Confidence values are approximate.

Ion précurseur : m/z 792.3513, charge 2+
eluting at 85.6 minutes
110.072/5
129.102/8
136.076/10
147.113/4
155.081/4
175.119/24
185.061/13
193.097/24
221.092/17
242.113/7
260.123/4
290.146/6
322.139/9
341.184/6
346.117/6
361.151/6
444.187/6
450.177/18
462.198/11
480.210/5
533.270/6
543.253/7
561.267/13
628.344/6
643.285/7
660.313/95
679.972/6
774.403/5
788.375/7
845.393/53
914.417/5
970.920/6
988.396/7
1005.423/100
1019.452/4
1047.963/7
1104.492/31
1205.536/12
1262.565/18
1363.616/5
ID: GYTGTVC(+57.02)GQPIC(+57.02)DR
Chance of being right: 0.99
Calculated mass: 1582.6868 Da
Cleavages seen: 11 of 13
Precursor neutral mass: 1582.688 Da
Residues whose order the peaks leave open: G1-Y2, P10-I11
Peak annotations: 136.076: imm. Y, 175.119: y(1), 193.097: a(2), 221.092: b(2), 242.113: int. TGT-H2O, 260.123: int. TGT, 290.146: y(2), 322.139: b(3), 346.117: int. C(+57.02)GQ, 361.151: b(4)-H2O, 450.177: y(3), 462.198: b(5)-H2O, 480.210: b(5), 561.267: b(6)-H2O, 643.285: y(5)-NH3, 660.313: y(5), 788.375: y(6), 845.393: y(7), 988.396: y(8)-NH3, 1005.423: y(8), 1104.492: y(9), 1205.536: y(10), 1262.565: y(11), 1363.616: y(12)

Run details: Sample from Homo sapiens. Sample conditions: material: high-grade serous ovarian tumour tissue; clinical group: high-grade serous ovarian cancer. The digesting enzyme was trypsin. Fragment ions were generated by HCD.